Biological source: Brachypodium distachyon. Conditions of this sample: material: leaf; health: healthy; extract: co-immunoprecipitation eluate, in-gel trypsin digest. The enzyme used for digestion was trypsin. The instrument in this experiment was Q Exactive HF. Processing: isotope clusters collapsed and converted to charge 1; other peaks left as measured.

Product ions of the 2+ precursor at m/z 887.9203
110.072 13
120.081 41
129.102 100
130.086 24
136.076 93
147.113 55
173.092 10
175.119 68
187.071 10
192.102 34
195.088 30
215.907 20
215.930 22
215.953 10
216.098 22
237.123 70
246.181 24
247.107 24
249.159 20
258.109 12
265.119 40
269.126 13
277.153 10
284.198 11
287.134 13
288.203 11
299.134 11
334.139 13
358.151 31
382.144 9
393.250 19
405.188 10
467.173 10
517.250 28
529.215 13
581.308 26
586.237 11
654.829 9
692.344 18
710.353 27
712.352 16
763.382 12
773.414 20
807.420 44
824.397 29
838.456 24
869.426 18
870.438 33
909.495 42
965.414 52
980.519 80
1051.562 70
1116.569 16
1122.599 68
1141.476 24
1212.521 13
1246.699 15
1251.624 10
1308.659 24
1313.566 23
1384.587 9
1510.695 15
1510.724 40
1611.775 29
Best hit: YTSDGEAAAAKEGMFVK (0.99)
Formula: C77H119N19O27S; Calculated mass: 1773.8244 Da; Protein match: Fructose-bisphosphate aldolase (LOC100836194, I1IN47); Position in protein: 368-384; Organism: Brachypodium distachyon; Measured neutral mass: 1773.826 Da
Annotation: 120.081 is imm(F), 129.102 is y1-H2O, 130.086 is y1-NH3, 136.076 is imm(Y), 147.113 is y1, 187.071 is GE internal, 237.123 is a2, 246.181 is y2, 247.107 is b2-H2O, 258.109 is GEA internal, 265.119 is b2, 334.139 is b3-H2O, 393.250 is y3, 467.173 is b4, 581.308 is y5, 654.829 is y13^2, 692.344 is y6-H2O, 710.353 is y6, 712.352 is y14^2, 838.456 is y7, 909.495 is y8, 980.519 is y9, 1051.562 is y10, 1122.599 is y11, 1251.624 is y12, 1308.659 is y13, 1510.724 is y15, 1611.775 is y16